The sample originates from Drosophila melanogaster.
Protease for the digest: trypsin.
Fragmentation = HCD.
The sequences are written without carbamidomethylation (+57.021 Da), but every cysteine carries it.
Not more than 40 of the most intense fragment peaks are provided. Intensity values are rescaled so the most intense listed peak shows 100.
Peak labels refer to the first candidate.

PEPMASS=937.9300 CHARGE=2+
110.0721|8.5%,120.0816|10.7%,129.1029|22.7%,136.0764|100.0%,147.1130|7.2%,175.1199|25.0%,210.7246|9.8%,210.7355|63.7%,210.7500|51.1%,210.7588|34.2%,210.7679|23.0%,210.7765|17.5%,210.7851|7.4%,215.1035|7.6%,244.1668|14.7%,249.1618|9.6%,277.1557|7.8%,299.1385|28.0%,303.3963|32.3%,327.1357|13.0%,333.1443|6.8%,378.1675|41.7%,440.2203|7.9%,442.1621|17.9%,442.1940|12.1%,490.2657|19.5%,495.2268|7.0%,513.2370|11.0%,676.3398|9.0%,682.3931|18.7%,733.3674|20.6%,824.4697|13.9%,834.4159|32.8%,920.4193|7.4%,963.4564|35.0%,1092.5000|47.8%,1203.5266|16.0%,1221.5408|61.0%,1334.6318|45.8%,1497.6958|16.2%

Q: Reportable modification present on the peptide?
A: Nope.

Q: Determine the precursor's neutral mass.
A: Neutral mass = 2 × (m/z − 1.00728) = 1873.845 Da.

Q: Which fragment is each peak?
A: 175.1199 [y1 +R]; 490.2657 [y4 +SLD]; 676.3398 [y5 +W]; 733.3674 [y6 +G]; 834.4159 [y7 +T]; 963.4564 [y8 +E]; 1092.5000 [y9 +E]; 1221.5408 [y10 +E]; 1334.6318 [y11 +L]; 1497.6958 [y12 +Y]; 215.1035 [b2 +VD]; 378.1675 [b3 +Y]; 1203.5266 [y10-H2O]; 249.1618 [internal YL-CO]; 277.1557 [internal YL]; 299.1385 [internal YY-CO]; 327.1357 [internal YY]; 440.2203 [internal YYL]; 442.1621 [internal DYY]; 136.0764 [Y immonium]

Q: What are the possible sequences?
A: VDYYLEEETGWSLDR (0.99)